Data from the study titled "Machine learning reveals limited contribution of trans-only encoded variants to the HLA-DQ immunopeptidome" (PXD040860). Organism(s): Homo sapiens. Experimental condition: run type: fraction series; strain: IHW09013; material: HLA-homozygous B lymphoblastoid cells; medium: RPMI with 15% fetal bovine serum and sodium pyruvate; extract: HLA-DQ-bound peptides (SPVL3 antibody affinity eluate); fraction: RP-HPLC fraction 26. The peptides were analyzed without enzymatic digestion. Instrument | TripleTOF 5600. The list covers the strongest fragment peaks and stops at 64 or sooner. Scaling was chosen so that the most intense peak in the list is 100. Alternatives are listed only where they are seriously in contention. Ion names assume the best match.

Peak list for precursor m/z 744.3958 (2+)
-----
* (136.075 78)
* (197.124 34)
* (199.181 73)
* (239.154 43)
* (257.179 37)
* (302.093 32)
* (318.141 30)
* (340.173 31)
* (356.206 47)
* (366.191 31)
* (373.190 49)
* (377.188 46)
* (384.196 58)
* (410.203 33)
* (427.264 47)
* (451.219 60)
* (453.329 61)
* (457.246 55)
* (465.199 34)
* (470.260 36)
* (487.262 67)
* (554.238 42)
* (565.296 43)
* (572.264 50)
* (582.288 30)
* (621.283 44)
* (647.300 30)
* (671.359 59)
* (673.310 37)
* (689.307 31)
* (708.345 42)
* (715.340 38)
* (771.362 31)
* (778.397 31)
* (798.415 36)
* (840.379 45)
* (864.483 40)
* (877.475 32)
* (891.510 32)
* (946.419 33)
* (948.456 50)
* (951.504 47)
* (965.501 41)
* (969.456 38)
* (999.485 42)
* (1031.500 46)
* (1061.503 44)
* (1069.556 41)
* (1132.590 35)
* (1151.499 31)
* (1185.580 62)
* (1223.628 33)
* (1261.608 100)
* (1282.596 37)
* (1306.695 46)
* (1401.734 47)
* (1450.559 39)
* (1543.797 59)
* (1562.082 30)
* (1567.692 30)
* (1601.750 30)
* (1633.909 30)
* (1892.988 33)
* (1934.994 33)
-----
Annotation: 136.08 is immonium Y, 199.18 is a2, 356.21 is b3, 457.25 is y3, 572.26 is y4, 671.36 is y5, 948.46 is y7, 1031.50 is b9, 1132.59 is y9, 1261.61 is y10, 1306.70 is b11
Interpretation: LIEIANYVDKFY
Estimated probability: 98%
Matched intensity: 23%
Protein: Disintegrin and metalloproteinase domain-containing protein 19 (ADAM19, Q9H013)
Protein's organism: Homo sapiens
Residues whose order the peaks leave open: I4-A5, N6-Y7, K10-F11